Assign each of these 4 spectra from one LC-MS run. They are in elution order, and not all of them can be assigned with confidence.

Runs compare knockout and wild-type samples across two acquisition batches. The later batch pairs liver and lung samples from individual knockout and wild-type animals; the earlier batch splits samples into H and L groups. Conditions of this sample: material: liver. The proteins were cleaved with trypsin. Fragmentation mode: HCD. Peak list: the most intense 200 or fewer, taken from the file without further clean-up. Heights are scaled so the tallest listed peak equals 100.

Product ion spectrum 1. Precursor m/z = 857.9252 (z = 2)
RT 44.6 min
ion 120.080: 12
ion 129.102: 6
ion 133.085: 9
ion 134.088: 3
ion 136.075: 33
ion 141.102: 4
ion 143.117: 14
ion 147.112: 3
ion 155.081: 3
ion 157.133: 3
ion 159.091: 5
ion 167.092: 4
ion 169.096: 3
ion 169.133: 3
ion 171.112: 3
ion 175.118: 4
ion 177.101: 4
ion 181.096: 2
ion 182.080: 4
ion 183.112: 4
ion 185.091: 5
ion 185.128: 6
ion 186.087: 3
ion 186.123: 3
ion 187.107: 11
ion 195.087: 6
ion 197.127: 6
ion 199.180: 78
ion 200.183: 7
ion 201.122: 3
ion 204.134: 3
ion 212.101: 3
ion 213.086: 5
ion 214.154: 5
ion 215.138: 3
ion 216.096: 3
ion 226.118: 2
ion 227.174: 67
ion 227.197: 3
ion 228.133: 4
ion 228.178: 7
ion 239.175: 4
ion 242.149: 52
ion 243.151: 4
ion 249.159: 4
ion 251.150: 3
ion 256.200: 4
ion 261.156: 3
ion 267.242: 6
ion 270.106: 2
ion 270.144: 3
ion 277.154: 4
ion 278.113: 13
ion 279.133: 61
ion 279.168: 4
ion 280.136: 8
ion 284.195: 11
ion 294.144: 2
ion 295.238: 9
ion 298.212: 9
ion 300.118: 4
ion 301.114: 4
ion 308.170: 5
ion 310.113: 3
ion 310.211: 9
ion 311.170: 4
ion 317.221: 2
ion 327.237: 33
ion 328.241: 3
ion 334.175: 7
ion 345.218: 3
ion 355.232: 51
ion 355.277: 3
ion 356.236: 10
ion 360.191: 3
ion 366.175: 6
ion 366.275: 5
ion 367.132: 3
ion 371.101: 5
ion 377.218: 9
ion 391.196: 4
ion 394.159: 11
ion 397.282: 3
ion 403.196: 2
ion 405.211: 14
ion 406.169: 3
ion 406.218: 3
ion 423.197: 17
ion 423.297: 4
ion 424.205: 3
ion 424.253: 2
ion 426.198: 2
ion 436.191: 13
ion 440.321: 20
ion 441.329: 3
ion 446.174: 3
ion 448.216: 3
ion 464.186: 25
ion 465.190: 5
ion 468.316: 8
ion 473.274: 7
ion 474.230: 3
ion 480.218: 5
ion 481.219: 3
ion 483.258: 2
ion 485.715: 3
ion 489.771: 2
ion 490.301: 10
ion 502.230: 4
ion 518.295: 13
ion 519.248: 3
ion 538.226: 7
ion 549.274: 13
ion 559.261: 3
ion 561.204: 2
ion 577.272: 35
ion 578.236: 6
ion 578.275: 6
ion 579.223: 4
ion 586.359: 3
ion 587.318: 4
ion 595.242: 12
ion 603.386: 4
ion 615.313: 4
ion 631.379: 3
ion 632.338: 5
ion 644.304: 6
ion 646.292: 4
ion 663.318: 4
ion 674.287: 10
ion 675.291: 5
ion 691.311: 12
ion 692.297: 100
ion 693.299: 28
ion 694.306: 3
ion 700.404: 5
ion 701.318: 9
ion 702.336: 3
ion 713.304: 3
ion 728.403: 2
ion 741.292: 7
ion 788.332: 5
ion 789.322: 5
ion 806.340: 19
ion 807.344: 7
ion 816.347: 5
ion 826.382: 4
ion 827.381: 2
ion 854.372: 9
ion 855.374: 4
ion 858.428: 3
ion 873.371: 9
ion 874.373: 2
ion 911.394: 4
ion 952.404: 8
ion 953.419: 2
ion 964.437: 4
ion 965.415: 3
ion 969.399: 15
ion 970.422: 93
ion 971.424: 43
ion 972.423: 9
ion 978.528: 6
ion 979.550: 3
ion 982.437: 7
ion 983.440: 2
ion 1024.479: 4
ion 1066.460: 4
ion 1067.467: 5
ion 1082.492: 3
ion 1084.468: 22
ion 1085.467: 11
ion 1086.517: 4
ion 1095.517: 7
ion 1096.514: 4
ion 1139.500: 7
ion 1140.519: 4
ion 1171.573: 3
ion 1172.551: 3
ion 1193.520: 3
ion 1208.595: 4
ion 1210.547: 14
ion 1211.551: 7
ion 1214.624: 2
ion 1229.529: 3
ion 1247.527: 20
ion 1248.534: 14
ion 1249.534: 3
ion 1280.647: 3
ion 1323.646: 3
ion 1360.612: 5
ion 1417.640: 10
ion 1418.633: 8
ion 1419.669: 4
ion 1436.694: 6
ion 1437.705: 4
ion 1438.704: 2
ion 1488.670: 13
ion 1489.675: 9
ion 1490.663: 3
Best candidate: ILAGLYNPGDGHIDPY, probability 0.99
Calculated monoisotopic mass: 1713.8362 Da; Matched intensity: 58%
Assigned peaks:
970.422: y9
199.180: a2
227.174: b2
279.133: y2
242.149: internal LAG
355.232: b4
971.424: y9 isotope
577.272: internal PGDGHI
327.237: a4
136.075: imm. Y
464.186: internal PGDGH
1084.468: y10
1247.527: y11
440.321: a5
423.197: internal DGHI
143.117: internal GL-CO
1248.534: y11 isotope
405.211: internal AGLY
278.113: internal YN
1488.670: y14
1085.467: y10 isotope
394.159: y3
1417.640: y13
356.236: b4 isotope
701.318: y6
298.212: b3
1489.675: y14 isotope
972.423: y9 2nd isotope
873.371: y8
1418.633: y13 isotope
468.316: b5
952.404: y9-H2O
280.136: y2 isotope
200.183: a2 isotope
228.178: b2 isotope
334.175: internal GLY
185.128: internal LA
644.304: y5
578.275: internal PGDGHI isotope
366.175: internal HID
195.087: internal GH
185.091: internal DP-CO
1360.612: y12
1067.467: y10-H2O isotope
308.170: internal GHI
816.347: y7
213.086: internal DP
465.190: internal PGDGH isotope
1066.460: y10-H2O
277.154: internal LY
182.080: y1
1208.595: b12
391.196: internal LYN
243.151: internal LAG isotope
249.159: internal LY-CO
603.386: a6
167.092: internal GH-CO
631.379: b6
157.133: internal LA-CO
171.112: internal GL
328.241: a4 isotope
212.101: internal NP
367.132: internal GDGH
310.113: internal DGH
448.216: internal GLYN
485.715: y9²⁺
406.218: internal AGLY isotope
155.081: internal PG
251.150: internal HI
1249.534: y11 2nd isotope
874.373: y8 isotope
270.106: internal PGD

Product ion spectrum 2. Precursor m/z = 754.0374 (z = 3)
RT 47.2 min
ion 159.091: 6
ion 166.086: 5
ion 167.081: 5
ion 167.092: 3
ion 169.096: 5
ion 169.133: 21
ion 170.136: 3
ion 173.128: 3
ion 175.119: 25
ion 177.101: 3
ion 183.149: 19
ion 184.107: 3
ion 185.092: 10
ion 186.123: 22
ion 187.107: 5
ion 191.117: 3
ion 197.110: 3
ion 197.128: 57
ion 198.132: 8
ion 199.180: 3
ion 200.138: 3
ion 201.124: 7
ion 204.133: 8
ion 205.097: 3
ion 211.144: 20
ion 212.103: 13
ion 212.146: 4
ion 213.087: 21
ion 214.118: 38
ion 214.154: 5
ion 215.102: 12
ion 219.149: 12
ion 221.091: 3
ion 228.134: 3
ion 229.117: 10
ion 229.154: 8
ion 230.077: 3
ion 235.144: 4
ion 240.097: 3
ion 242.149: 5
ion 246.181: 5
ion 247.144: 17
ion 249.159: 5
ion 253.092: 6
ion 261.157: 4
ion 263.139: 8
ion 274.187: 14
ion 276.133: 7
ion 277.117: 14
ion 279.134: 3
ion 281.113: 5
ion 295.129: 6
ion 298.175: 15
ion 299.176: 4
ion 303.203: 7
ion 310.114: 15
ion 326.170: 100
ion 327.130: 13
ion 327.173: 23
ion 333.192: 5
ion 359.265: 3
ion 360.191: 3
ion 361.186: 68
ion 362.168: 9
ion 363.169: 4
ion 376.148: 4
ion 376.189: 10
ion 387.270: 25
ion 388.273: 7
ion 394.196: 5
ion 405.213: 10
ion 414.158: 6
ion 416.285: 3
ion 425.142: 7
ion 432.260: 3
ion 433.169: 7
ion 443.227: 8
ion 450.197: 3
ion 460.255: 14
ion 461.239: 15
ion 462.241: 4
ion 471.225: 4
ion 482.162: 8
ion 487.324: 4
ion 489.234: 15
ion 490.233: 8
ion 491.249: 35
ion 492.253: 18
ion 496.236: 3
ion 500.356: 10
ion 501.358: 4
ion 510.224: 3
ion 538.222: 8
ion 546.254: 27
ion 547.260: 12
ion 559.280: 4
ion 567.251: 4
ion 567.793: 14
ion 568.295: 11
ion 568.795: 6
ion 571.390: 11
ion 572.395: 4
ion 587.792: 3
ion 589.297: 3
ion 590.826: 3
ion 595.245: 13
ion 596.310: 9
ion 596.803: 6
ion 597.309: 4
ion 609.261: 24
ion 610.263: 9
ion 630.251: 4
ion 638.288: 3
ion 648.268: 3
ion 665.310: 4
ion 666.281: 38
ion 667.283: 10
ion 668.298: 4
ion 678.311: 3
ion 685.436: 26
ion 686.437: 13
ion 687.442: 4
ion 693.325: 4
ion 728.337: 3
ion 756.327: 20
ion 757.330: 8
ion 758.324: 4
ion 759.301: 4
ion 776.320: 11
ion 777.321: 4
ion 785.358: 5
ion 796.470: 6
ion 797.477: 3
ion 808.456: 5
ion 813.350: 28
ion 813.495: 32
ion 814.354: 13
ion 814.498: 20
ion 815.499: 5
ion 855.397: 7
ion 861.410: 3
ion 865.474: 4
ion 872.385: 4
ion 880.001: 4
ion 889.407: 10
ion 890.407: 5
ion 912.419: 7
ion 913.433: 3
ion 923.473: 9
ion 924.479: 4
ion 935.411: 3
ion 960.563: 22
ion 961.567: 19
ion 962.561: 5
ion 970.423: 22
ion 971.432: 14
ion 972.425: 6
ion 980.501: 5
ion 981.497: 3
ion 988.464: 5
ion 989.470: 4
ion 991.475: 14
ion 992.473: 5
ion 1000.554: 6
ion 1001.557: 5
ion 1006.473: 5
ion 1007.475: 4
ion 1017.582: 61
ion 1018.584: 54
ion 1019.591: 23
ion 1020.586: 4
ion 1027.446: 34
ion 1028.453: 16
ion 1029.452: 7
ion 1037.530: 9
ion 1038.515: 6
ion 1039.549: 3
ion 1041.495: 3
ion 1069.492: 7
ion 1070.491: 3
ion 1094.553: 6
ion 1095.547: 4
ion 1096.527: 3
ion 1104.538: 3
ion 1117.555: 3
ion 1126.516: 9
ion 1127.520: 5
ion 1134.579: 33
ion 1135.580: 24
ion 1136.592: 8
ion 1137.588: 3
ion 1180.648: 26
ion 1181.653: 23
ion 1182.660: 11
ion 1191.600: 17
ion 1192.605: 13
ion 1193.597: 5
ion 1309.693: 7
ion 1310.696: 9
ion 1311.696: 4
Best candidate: (cam)-DHGDLAFVDVPNDSSFQIVK, probability 0.25; or DH(cam)GDLAFVDVPNDSSFQIVK, probability 0.25; or DHGD(cam)LAFVDVPNDSSFQIVK, probability 0.10; or D(cam)HGDLAFVDVPNDSSFQIVK, probability 0.05
The fragments leave the site open.
Assigned peaks under the best match:
666.281: b6
1027.446: b9
1134.579: y10
813.350: b7
1135.580: y10 isotope
1028.453: b9 isotope
310.114: b2
567.793: y10²⁺
595.245: b5
814.354: b7 isotope
568.295: y10²⁺ isotope
667.283: b6 isotope
923.473: y8
1037.530: y9
1126.516: b10
1136.592: y10 2nd isotope
229.154: y2-NH3
482.162: b4
912.419: b8
1029.452: b9 2nd isotope
568.795: y10²⁺ 2nd isotope
808.456: y7
785.358: a7
246.181: y2
1127.520: b10 isotope
924.479: y8 isotope
559.280: y10-NH3²⁺
567.251: a5
487.324: y4
638.288: a6
648.268: b6-H2O
359.265: y3
1137.588: y10 3rd isotope
1117.555: y10-NH3

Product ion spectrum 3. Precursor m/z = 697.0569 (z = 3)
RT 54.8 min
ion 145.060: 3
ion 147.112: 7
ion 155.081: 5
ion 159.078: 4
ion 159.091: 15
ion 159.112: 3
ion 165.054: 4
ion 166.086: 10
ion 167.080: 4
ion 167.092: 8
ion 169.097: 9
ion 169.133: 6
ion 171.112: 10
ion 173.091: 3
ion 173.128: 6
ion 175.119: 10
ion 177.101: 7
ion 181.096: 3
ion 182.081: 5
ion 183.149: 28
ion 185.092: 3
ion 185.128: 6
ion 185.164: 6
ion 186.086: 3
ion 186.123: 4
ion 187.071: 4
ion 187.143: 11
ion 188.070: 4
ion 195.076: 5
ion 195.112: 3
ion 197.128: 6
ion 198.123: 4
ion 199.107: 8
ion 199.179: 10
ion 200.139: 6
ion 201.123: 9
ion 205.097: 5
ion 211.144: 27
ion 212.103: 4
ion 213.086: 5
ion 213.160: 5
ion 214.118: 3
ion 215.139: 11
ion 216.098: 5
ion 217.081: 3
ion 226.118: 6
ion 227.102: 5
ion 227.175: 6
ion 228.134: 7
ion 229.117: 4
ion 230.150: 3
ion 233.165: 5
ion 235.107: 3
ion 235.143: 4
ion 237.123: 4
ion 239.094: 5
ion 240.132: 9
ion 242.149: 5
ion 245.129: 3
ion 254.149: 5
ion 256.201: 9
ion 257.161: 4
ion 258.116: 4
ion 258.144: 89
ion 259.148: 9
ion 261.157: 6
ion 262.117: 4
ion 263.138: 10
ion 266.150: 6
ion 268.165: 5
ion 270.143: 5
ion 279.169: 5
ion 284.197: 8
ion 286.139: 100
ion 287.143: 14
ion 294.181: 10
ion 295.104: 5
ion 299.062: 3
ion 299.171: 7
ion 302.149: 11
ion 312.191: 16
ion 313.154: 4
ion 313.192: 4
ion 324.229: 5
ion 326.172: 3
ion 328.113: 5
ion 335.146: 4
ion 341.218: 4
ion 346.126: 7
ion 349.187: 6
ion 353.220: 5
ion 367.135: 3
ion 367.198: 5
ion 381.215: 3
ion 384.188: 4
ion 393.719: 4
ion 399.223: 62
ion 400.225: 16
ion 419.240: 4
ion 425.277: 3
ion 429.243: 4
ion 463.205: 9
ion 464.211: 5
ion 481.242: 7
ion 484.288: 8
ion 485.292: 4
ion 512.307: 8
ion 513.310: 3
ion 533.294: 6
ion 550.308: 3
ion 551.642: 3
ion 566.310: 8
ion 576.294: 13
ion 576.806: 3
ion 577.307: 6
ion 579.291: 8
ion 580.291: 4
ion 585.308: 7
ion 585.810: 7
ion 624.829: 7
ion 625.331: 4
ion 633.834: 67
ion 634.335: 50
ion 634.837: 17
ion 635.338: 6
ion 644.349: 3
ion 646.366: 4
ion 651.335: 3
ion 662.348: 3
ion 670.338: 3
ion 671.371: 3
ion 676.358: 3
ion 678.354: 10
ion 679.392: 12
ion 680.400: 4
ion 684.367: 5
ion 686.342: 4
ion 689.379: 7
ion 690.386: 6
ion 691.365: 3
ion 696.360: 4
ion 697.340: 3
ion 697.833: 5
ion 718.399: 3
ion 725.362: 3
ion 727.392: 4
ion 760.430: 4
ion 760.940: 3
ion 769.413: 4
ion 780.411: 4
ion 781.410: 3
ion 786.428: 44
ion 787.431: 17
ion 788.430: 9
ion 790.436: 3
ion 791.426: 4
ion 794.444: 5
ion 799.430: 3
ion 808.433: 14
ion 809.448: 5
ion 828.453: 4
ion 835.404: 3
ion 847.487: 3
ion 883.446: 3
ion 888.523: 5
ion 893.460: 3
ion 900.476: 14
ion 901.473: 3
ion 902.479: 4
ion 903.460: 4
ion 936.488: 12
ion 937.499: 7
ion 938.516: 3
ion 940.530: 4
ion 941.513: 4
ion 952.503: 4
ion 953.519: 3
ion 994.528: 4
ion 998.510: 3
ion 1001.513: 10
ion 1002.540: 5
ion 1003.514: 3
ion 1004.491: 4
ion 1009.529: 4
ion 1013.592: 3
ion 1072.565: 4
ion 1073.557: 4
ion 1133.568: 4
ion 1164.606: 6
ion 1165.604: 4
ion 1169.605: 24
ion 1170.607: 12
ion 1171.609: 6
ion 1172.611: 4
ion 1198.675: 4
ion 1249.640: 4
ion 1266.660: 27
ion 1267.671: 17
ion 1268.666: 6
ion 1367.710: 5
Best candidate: (cam)-DLLLPITPPATNPLLQC(cam)R, probability 0.70
Assigned peaks:
286.139: b2
258.144: a2
633.834: y11²⁺
399.223: b3
634.335: y11²⁺ isotope
786.428: y6
183.149: internal LP-CO
1266.660: y11
211.144: internal LP
1169.605: y10
634.837: y11²⁺ 2nd isotope
1267.671: y11 isotope
787.431: y6 isotope
312.191: internal PIT
400.225: b3 isotope
287.143: b2 isotope
900.476: y7
576.294: y4
1170.607: y10 isotope
215.139: internal IT
187.143: internal IT-CO
171.112: internal TP-CO
175.119: y1
294.181: internal PIT-H2O
1001.513: y8
199.179: internal LL-CO
788.430: y6 2nd isotope
169.097: internal PA
463.205: y3
259.148: a2 isotope
512.307: b4
199.107: internal TP
481.242: internal PPATN
585.308: y10²⁺
624.829: y11-H2O²⁺
689.379: y5
585.810: y10²⁺ isotope
266.150: internal PPA
635.338: y11²⁺ 3rd isotope
1171.609: y10 2nd isotope
1268.666: y11 2nd isotope
197.128: internal IT-H2O
690.386: y5 isotope
227.175: internal LL
242.149: internal LQ
155.081: internal AT-H2O
324.229: internal LLP
216.098: internal TN
270.143: internal PAT
464.211: y3 isotope
367.198: internal TPPA
1367.710: y12
313.192: internal PIT isotope
1072.565: y9
625.331: y11-H2O²⁺ isotope
384.188: internal PATN
393.719: y6²⁺
1172.611: y10 3rd isotope
212.103: internal NP
335.146: y2
902.479: y7 2nd isotope
1249.640: y11-NH3
195.112: internal PP
381.215: b3-H2O
173.091: internal AT
883.446: y7-NH3
145.060: a1
901.473: y7 isotope
181.096: internal TP-H2O
425.277: internal LPIT
513.310: b4 isotope

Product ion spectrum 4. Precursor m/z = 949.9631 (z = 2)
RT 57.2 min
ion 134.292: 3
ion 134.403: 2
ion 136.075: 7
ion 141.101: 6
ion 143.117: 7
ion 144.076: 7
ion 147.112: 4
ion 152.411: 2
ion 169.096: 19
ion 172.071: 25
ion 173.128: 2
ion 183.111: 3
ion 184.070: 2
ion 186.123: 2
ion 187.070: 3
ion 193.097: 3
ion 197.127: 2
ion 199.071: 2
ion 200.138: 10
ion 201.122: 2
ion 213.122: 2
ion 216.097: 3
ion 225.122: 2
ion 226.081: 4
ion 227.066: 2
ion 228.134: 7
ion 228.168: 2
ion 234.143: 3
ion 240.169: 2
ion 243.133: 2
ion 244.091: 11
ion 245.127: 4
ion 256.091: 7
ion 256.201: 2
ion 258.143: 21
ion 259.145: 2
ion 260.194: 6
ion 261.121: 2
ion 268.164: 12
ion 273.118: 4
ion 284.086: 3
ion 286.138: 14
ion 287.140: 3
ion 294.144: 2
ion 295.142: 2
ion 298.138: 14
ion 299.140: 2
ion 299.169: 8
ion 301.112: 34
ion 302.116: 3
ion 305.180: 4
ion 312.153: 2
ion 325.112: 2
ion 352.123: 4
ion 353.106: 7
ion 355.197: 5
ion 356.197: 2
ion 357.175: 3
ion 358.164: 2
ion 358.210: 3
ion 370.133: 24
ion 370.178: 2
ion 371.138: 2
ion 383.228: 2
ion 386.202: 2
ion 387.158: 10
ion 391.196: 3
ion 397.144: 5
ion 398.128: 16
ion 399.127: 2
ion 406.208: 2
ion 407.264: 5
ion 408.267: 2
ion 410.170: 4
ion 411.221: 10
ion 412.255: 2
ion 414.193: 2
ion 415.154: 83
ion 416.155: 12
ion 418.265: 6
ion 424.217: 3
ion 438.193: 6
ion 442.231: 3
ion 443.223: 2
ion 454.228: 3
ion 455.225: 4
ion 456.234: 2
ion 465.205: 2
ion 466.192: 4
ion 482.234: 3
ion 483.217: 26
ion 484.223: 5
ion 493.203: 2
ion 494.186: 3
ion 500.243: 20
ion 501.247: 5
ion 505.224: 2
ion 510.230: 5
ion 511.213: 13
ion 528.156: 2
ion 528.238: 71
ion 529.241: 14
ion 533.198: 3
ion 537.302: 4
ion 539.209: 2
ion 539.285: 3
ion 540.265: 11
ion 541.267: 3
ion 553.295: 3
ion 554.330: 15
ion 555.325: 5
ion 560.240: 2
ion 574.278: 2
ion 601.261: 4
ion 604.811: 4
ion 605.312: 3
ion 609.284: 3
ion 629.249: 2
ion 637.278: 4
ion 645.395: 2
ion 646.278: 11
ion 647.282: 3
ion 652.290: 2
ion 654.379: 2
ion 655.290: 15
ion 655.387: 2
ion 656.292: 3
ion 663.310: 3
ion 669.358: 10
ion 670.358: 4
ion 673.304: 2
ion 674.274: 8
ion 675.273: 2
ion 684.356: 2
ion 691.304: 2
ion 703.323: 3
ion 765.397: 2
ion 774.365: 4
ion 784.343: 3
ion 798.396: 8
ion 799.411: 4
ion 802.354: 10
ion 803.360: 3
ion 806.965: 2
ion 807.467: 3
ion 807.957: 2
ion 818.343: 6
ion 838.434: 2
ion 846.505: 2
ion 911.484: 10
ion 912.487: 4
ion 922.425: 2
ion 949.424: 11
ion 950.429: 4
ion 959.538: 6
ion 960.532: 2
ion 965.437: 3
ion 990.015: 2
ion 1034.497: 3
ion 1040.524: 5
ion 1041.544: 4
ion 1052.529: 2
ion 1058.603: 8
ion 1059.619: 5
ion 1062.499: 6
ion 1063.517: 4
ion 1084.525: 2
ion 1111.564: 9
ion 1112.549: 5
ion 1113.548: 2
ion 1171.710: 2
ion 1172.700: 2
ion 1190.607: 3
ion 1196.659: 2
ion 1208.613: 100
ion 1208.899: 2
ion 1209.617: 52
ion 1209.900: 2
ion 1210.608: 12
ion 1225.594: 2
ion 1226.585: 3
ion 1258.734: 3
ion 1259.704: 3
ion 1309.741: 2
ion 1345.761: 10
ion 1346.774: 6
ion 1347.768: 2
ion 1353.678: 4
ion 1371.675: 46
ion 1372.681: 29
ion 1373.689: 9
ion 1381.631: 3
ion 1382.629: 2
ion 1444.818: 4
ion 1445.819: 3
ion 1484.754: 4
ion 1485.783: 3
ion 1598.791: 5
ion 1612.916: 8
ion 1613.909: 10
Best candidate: (cam)-GGENIYPAELEDFFLK, probability 0.50
Assigned peaks:
1208.613: y10
415.154: b4
528.238: b5
1209.617: y10 isotope
1371.675: y11
301.112: b3
1372.681: y11 isotope
172.071: b2
500.243: a5
169.096: internal PA
398.128: b4-NH3
554.330: y4
655.290: internal PAELED
529.241: b5 isotope
298.138: internal PAE
511.213: b5-NH3
416.155: b4 isotope
244.091: internal EN
540.265: internal PAELE
911.484: y7
411.221: internal PAEL
387.158: a4
669.358: y5
200.138: internal NI-CO
1373.689: y11 2nd isotope
1111.564: y9
674.274: b6-NH3
798.396: y6
228.134: internal NI
136.075: imm. Y
144.076: a2
141.101: internal PA-CO
260.194: y2
407.264: y3
397.144: b4-H2O
1598.791: y13
501.247: a5 isotope
510.230: b5-H2O
1040.524: y8
273.118: a3
226.081: internal EN-H2O
147.112: y1
1353.678: y11-H2O
912.487: y7 isotope
670.358: y5 isotope
604.811: y10²⁺
1484.754: y12
537.302: y4-NH3
410.170: internal DFF
187.070: internal GE
656.292: internal PAELED isotope
1190.607: y10-H2O
357.175: internal ENI
391.196: internal NIY
302.116: b3 isotope
216.097: internal EN-CO
663.310: a6
541.267: internal PAELE isotope
605.312: y10²⁺ isotope
295.142: internal FF
675.273: b6-NH3 isotope
414.193: internal GENI
691.304: b6
261.121: internal YP
299.140: internal PAE isotope
539.209: internal EDFF
243.133: internal EL
505.224: internal LEDF
408.267: y3 isotope
399.127: b4-NH3 isotope
225.122: internal EL-H2O